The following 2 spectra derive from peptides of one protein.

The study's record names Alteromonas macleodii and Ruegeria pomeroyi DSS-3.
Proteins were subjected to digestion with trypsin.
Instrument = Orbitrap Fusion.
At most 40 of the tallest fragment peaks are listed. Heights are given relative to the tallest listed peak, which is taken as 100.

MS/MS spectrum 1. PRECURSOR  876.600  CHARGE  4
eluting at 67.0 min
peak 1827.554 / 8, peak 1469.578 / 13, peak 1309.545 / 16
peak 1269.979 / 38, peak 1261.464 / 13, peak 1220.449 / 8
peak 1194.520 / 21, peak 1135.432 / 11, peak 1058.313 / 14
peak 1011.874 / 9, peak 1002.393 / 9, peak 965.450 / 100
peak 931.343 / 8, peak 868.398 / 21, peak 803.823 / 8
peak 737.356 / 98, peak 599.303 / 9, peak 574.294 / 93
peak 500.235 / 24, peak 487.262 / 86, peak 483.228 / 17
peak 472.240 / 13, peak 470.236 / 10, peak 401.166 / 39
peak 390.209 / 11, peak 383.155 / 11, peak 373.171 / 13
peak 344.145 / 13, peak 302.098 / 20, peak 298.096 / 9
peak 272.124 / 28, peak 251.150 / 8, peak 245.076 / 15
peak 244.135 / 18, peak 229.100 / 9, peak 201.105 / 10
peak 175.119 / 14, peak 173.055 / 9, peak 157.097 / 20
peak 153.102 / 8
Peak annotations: 157.097 b2+; 173.055 internal GD; 175.119 y1+; 201.105 internal PM-CO; 229.100 internal PM; 244.135 y4++; 245.076 internal DE; 251.150 internal IH; 272.124 b3+; 298.096 internal HC(cam); 302.098 internal GDE; 344.145 internal DEV; 373.171 a4+; 383.155 b4-H2O+; 390.209 y3+; 401.166 b4+; 470.236 y4-NH3+; 472.240 a5+; 483.228 y8++; 487.262 y4+; 500.235 b5+; 574.294 y5+; 599.303 b6+; 737.356 y6+; 803.823 y14++; 868.398 y7+; 931.343 y24+++; 965.450 y8+; 1011.874 y18++; 1135.432 y30+++; 1194.520 y11+; 1261.464 b23-NH3++; 1269.979 b23++; 1309.545 y12+; 1469.578 y13+
Peptide call: VGDEVVIHC(cam)NQDDGDDEHC(cam)N(deam)GGDPMYSPSQR, 0.99

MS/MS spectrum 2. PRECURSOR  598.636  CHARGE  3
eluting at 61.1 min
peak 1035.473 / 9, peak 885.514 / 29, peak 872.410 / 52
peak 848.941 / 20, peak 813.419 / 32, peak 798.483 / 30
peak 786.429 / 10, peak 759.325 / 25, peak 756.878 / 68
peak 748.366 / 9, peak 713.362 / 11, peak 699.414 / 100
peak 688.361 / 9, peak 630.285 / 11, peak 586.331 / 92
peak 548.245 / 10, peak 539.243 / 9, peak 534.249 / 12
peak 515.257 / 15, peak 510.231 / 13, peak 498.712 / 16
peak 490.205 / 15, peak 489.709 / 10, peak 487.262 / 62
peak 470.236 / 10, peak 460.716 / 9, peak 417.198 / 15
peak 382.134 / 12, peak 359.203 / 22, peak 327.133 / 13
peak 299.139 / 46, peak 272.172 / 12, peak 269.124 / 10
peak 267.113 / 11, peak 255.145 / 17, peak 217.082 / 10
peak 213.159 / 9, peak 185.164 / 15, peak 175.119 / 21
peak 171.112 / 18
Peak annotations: 175.119 y1+; 185.164 internal VL-CO; 213.159 internal VL; 217.082 a2+; 255.145 y2-NH3+; 269.124 internal PGN; 272.172 y2+; 359.203 y3+; 382.134 b3+; 470.236 y4-NH3+; 487.262 y4+; 489.709 b9-H2O++; 490.205 b9-NH3++; 498.712 b9++; 510.231 b4+; 539.243 b10-H2O++; 548.245 b10++; 586.331 y5+; 699.414 y6+; 798.483 y7+; 885.514 y8+
Peptide call: N(deam)EHKPGNMSVLVQSPR, 0.95

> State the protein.
Crotonyl-CoA reductase (ccrA, Q5LXF6, Ruegeria pomeroyi).

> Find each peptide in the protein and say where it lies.
VGDEVVIHCNQDDGDDEHCNGGDPMYSPSQR (122-152), NEHKPGNMSVLVQSPR (399-414).

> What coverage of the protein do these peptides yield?
The sequence coverage is 47 of 428 residues, equal to 11%.